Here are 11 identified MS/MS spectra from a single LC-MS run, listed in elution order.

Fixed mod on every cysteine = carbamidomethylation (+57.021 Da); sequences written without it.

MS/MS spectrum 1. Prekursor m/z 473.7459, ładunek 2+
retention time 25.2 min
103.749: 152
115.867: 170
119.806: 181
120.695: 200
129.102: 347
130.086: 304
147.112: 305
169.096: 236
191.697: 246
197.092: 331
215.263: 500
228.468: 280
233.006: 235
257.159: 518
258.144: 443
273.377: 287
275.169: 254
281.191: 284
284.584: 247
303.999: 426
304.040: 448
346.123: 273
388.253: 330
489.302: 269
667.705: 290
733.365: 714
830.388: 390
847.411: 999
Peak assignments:
y1 +K 147.112
y2 +Q 275.169
y3 +L 388.253
y4 +T 489.302
y6 +DE 733.365
y7 +N 847.411
y1-H2O 129.102
y1-NH3 130.086
y2-H2O 257.159
y2-NH3 258.144
y7-NH3 830.388
b2-NH3 197.092
DET internal 346.123
Possible peptides:
1) VNDETLQK, near certain
Explained intensity: 57% | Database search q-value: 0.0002 | Observed mass: 945.477 Da

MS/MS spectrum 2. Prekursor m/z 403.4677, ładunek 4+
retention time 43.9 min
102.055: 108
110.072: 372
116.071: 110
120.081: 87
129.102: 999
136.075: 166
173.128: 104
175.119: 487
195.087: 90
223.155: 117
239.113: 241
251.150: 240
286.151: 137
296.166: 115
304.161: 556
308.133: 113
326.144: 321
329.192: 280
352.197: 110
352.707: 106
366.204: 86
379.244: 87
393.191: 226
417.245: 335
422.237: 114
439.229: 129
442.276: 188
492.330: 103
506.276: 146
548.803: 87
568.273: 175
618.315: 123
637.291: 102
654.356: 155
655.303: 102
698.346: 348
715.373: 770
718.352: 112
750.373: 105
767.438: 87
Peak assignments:
y1 +R 175.119
y2 +E 304.161
y3 +L 417.245
y5 +SN 618.315
y6 +P 715.373
y7^2 +K 422.237
b3 +STH 326.144
b4 +I 439.229
b5 +E 568.273
b6 +S 655.303
b12^2 654.356
y2-H2O 286.151
y6-NH3 698.346
b3-H2O 308.133
b6-H2O 637.291
b7-H2O 750.373
TH internal 239.113
THI internal 352.197
immonium E 102.055
immonium H 110.072
Possible peptides:
1) STHIESIKPSNLER, near certain
Explained intensity: 58% | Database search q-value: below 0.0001 | Observed mass: 1609.842 Da
Probable co-eluting peptide: LHKLPDIAM[Oxidation]R (3+), giving b2 251.150, b3 379.244, y3 393.191, b4 492.330, y4 506.276, y6 718.352

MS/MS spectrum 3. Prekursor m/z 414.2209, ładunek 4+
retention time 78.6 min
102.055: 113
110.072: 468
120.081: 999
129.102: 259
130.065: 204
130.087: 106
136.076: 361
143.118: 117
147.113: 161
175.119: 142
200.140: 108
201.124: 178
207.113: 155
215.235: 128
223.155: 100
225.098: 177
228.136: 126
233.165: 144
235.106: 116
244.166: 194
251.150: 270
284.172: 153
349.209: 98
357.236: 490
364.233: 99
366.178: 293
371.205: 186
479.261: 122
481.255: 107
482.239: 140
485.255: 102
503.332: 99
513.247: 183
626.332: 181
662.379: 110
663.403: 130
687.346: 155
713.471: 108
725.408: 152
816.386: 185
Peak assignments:
y1 +K 147.113
y2 +H 284.172
y3 +S 371.205
y6 +STQ 687.346
y7 +E 816.386
b5 626.332
y1-H2O 129.102
y1-NH3 130.087
y4-H2O 481.255
y4-NH3 482.239
a2 233.165
LHL internal 364.233
DLH internal 366.178
DLHL internal 479.261
FDLH internal 513.247
immonium E 102.055
immonium H 110.072
immonium F 120.081
Possible peptides:
1) LFDLHLVESTQSHK, very likely
Explained intensity: 53% | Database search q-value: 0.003 | Observed mass: 1652.854 Da

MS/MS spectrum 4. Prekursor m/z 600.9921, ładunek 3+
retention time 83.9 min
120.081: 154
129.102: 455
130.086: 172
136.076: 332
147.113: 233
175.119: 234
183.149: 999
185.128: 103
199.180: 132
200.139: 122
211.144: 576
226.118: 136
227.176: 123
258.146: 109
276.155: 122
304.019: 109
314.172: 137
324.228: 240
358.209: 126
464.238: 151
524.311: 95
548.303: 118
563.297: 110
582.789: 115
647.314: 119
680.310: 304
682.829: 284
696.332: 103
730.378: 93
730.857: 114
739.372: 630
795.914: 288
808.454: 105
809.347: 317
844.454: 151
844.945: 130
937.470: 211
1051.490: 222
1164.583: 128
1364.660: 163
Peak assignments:
y1 +K 147.113
y2 +E 276.155
y4 +ST 464.238
y6 +SE 680.310
y7 +E 809.347
y9 +NK 1051.490
y10 +L 1164.583
y10^2 582.789
y11^2 +E 647.314
y12 +A 1364.660
y12^2 682.829
y13^2 +L 739.372
y14^2 +I 795.914
y15^2 +P 844.454
y15^3 563.297
b2 +IP 211.144
b3 +I 324.228
y1-H2O 129.102
y1-NH3 130.086
y2-H2O 258.146
y13-H2O^2 730.378
y13-NH3^2 730.857
a2 183.149
LA internal 185.128
IL-CO internal 199.180
IL internal 227.176
LAE internal 314.172
PILAE internal 524.311
Possible peptides:
1) IPILAELNKESESTEK, near certain
Explained intensity: 78% | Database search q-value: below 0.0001 | Observed mass: 1799.954 Da

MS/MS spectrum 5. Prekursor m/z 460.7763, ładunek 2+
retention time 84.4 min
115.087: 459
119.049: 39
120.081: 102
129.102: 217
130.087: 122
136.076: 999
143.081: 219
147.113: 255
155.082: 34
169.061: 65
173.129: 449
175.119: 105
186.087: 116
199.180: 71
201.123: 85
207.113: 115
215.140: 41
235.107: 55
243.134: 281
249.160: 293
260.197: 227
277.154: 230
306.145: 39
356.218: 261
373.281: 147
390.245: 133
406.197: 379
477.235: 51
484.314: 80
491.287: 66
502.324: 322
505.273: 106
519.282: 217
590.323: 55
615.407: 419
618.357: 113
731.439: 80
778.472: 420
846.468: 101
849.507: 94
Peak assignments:
y1 +K 147.113
y2 +I 260.197
y3 +L 373.281
y4 +E 502.324
y5 +L 615.407
y6 +Y 778.472
y7 +A 849.507
b2 +AA 143.081
b3 +Y 306.145
y1-H2O 129.102
y1-NH3 130.087
y4-H2O 484.314
a2 115.087
AY-CO internal 207.113
LE-CO internal 215.140
AY internal 235.107
LE internal 243.134
YL-CO internal 249.160
YL internal 277.154
LEL internal 356.218
YLE internal 406.197
AYLE internal 477.235
YLEL internal 519.282
immonium Y 136.076
Possible peptides:
1) AAYLELIK, near certain
Explained intensity: 78% | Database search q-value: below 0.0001 | Observed mass: 919.538 Da

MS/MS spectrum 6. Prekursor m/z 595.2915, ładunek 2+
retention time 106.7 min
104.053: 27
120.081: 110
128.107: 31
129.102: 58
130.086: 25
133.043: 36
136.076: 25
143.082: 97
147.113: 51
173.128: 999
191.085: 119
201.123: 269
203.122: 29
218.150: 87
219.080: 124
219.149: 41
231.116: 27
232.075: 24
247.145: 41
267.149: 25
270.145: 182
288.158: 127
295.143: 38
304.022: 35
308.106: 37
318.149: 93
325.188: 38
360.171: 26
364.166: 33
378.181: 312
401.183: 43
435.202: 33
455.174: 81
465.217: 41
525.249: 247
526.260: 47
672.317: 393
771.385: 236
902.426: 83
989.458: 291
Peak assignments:
y1 +K 147.113
y2 +A 218.150
y3 +C 378.181
y4 +F 525.249
y5 +F 672.317
y6 +V 771.385
y7 +M 902.426
y8 +S 989.458
b2 +SL 201.123
b3 +S 288.158
y1-H2O 129.102
y1-NH3 130.086
y3-H2O 360.171
b3-H2O 270.145
b4-H2O 401.183
a2 173.128
SM-CO internal 191.085
MV-CO internal 203.122
SM internal 219.080
VF-CO internal 219.149
MV internal 231.116
CA internal 232.075
VF internal 247.145
FF-CO internal 267.149
FF internal 295.143
FC internal 308.106
SMV internal 318.149
FFC internal 455.174
SMVF internal 465.217
immonium M 104.053
immonium F 120.081
immonium C(cam) 133.043
Possible peptides:
1) SLSMVFFCAK, near certain
Explained intensity: 93% | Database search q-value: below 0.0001 | Observed mass: 1188.568 Da

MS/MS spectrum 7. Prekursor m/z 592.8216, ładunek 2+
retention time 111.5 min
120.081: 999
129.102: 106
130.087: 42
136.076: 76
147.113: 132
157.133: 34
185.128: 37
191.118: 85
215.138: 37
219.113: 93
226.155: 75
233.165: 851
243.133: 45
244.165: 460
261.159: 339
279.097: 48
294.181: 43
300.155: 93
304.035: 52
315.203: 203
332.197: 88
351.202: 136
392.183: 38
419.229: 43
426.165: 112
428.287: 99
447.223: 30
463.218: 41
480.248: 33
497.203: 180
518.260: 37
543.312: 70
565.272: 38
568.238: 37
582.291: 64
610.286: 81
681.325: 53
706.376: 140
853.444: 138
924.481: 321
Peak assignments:
y1 +K 147.113
y2 +P 244.165
y3 +A 315.203
y4 +I 428.287
y5 +D 543.312
y6 +Y 706.376
y7 +F 853.444
y8 +A 924.481
b2 +FL 261.159
b3 +A 332.197
y1-H2O 129.102
y1-NH3 130.087
y2-H2O 226.155
a2 233.165
LA-CO internal 157.133
LA internal 185.128
AF-CO internal 191.118
AF internal 219.113
YD internal 279.097
DIA internal 300.155
YDI internal 392.183
FYD internal 426.165
YDIA internal 463.218
AFYD internal 497.203
immonium F 120.081
immonium Y 136.076
Possible peptides:
1) FLAFYDIAPK, near certain
Explained intensity: 87% | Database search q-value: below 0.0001 | Observed mass: 1183.629 Da

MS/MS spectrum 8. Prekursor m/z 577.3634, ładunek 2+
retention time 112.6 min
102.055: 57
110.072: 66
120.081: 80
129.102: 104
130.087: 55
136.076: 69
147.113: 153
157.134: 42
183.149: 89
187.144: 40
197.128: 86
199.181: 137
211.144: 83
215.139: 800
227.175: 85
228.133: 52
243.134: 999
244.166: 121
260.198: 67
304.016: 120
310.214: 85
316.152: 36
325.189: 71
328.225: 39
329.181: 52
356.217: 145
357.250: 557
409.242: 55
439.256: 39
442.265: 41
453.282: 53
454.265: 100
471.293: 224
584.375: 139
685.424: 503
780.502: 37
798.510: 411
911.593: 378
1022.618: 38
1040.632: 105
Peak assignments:
y1 +K 147.113
y2 +L 260.198
y3 +P 357.250
y4 +N 471.293
y5 +L 584.375
y6 +T 685.424
y7 +L 798.510
y8 +I 911.593
y9 +E 1040.632
b2 +LE 243.134
b3 +I 356.217
y1-H2O 129.102
y1-NH3 130.087
y4-H2O 453.282
y4-NH3 454.265
y7-H2O 780.502
y9-H2O 1022.618
a2 215.139
a3 328.225
PL-CO internal 183.149
IL-CO internal 199.181
PL internal 211.144
IL internal 227.175
LN internal 228.133
LNP internal 325.189
TLN internal 329.181
LTLN internal 442.265
immonium E 102.055
Possible peptides:
1) LEILTLNPLK, near certain
Explained intensity: 87% | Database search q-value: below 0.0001 | Observed mass: 1152.712 Da

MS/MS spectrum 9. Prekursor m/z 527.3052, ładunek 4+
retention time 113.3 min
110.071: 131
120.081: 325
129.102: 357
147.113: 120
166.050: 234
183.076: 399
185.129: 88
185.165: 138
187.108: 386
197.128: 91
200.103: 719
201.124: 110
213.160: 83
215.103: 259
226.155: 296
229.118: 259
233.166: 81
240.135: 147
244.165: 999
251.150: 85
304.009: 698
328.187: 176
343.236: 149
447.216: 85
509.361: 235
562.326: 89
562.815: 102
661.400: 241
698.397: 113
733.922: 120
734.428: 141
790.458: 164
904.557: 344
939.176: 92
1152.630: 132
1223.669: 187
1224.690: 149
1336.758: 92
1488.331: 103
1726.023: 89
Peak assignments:
y1 +K 147.113
y2 +P 244.165
y3 +V 343.236
y8 904.557
y12^2 698.397
y13^2 +A 733.922
y14^2 +L 790.458
b2 +AQ 200.103
y1-H2O 129.102
y2-H2O 226.155
b2-NH3 183.076
LA internal 185.129
VL-CO internal 185.165
DV-CO internal 187.108
VP internal 197.128
ID-CO internal 201.124
VL internal 213.160
DV internal 215.103
ID internal 229.118
HL internal 251.150
IDV internal 328.187
PLTHLV internal 661.400
immonium H 110.071
immonium F 120.081
y13^2 M+1 734.428
Possible peptides:
1) AQIDVLASFEKPLTHLVPK, very likely
Explained intensity: 71% | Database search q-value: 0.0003 | Observed mass: 2105.192 Da

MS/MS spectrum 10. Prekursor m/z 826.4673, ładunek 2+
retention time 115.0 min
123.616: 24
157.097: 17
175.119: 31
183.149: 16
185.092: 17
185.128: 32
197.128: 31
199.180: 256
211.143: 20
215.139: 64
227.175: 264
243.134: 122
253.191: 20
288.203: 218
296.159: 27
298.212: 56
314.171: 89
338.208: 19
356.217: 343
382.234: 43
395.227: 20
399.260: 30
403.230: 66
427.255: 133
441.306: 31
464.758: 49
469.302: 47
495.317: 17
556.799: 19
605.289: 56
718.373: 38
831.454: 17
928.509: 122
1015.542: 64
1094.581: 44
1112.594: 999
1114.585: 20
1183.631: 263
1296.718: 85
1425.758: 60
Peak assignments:
y1 +R 175.119
y2 +L 288.203
y3 +D 403.230
y5 +SD 605.289
y6 +I 718.373
y7 +L 831.454
y8 +P 928.509
y8^2 464.758
y9 +S 1015.542
y10 +P 1112.594
y10^2 556.799
y11 +A 1183.631
y12 +I 1296.718
y13 +E 1425.758
b2 +LI 227.175
b3 +E 356.217
b4 +I 469.302
y10-H2O 1094.581
b3-H2O 338.208
a2 199.180
a4 441.306
PS-CO internal 157.097
PL-CO internal 183.149
PS internal 185.092
IA internal 185.128
PL internal 211.143
IE-CO internal 215.139
IE internal 243.134
EIA-H2O internal 296.159
EIA internal 314.171
PSPL internal 395.227
IEIA internal 427.255
Possible peptides:
1) LIEIAPSPLISDDLR, near certain
Explained intensity: 94% | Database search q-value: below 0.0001 | Observed mass: 1650.920 Da

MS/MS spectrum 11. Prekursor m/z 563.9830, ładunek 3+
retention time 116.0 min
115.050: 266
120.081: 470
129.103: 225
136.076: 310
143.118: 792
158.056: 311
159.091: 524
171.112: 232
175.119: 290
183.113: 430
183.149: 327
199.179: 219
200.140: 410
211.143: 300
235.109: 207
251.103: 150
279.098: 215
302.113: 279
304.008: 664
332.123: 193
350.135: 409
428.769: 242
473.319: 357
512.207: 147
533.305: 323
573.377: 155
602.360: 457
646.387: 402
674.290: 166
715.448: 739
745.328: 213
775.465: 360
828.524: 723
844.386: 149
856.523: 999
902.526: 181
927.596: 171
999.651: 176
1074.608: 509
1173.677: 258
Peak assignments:
y1 +R 175.119
y4 +GLK 473.319
y5 +E 602.360
y6 +L 715.448
y7 +L 828.524
y8 +V 927.596
b4-NH3 512.207
b5-H2O 674.290
b6-H2O 745.328
b7-H2O 844.386
a2 200.140
DYA internal 350.135
immonium Y 136.076
immonium W 159.091
Possible peptides:
1) QVWDYAVLLEGLKR, very likely
Explained intensity: 36% | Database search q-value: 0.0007 | Observed mass: 1688.927 Da

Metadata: Organism of origin: Helicobacter cinaedi CCUG 18818 = ATCC BAA-847. Sample conditions: strain: ATCC BAA-847. The peptides come from proteins digested with trypsin. The data come from Q Exactive HF.